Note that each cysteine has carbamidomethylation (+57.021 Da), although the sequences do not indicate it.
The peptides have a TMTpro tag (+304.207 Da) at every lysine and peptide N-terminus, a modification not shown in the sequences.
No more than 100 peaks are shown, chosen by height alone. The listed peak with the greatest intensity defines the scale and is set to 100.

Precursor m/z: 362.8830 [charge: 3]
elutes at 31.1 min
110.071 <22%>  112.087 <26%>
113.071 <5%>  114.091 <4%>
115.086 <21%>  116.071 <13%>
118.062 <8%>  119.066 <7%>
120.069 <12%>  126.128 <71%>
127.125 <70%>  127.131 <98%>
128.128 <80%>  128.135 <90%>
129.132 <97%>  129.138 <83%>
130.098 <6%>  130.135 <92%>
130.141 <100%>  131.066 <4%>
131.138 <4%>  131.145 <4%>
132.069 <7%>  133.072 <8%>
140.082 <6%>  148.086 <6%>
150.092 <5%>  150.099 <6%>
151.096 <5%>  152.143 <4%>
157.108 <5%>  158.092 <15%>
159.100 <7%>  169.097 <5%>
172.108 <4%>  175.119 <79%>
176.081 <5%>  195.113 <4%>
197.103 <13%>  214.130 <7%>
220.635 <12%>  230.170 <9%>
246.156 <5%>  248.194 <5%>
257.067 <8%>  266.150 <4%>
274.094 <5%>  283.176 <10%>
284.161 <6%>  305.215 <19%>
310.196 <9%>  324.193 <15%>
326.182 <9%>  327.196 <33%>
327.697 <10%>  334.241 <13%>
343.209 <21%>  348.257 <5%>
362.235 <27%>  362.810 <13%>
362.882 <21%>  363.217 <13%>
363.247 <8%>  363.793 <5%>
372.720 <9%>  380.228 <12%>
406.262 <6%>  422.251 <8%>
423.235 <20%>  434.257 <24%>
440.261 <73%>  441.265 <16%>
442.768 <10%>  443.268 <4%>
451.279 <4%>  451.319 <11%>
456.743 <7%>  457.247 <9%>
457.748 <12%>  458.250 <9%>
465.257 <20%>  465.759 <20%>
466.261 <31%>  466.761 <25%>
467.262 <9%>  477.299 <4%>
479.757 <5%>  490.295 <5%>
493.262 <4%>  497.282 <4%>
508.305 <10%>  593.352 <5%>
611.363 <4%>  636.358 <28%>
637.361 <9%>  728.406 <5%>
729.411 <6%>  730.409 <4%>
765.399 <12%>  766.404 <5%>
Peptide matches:
#1 EGRPPAR [99%]
Modifications: only the fixed ones; Formula: C40[13C]7H80N14[15N]2O13; Calculated monoisotopic mass: 1085.6266 Da; Precursor mass error: +0.5 ppm; Measured neutral mass: 1085.627 Da
Peak annotations: y(1) at 175.12, y(2) at 246.16, y(3) at 343.21, y(3)^2 at 172.11, y(4) at 440.26, y(4)^2 at 220.64, y(6)^2 at 327.20, b(1) at 434.26, b(3)^2 at 324.19, b(4)^2 at 372.72, y(1)-18 at 157.11, y(1)-17 at 158.09, y(3)-17 at 326.18, y(4)-18 at 422.25, y(4)-17 at 423.24, y(6)-17 at 636.36, a(1) at 406.26, precursor^3 at 362.88, PPA internal at 266.15, Imm-R-17 at 112.09, cleaved tag at 305.22, tag reporter at 126.13, tag reporter at 127.13, tag reporter at 127.13, tag reporter at 128.13, tag reporter at 128.14, tag reporter at 129.13, tag reporter at 129.14, tag reporter at 130.14, tag reporter at 130.14, tag reporter at 131.14, tag reporter at 131.15, y(6)^2+i at 327.70, precursor^3+i at 363.22, y(4)+i at 441.27, y(6)-17+i at 637.36

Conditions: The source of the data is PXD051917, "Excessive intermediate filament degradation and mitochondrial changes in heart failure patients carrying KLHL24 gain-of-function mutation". The material is from Homo sapiens. Proteolytic enzyme: trypsin. Which instrument and fragmentation? Orbitrap Exploris 480 and HCD.